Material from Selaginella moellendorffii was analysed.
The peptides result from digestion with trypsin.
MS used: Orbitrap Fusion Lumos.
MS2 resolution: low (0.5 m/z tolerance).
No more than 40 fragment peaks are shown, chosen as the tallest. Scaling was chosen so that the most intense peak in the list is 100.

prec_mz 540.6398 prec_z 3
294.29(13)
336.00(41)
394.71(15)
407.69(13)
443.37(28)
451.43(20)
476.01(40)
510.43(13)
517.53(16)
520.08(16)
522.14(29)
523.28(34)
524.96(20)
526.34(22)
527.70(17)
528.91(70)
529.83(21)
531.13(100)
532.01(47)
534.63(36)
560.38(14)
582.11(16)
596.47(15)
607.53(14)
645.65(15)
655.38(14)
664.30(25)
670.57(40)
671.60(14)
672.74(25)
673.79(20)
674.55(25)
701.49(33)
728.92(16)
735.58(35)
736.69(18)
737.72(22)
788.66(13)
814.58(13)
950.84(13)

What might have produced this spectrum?
KLQSDELATVQLFK
Confidence: fairly confident

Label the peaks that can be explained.
y2 = 294.29, y6 = 735.58, y9++ = 524.96, b6 = 701.49, b7 = 814.58, b7++ = 407.69, b8++ = 443.37, b11++ = 607.53, b12++ = 664.30, b13++ or y13-H2O++ = 737.72, y6 iso1 = 736.69

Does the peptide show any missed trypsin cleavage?
Yes, 1: after K1.

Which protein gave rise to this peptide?
PDZ domain-containing protein (SELMODRAFT_176144, D8S1P5), residues 112 to 125; number of other genes with the same peptide: 1.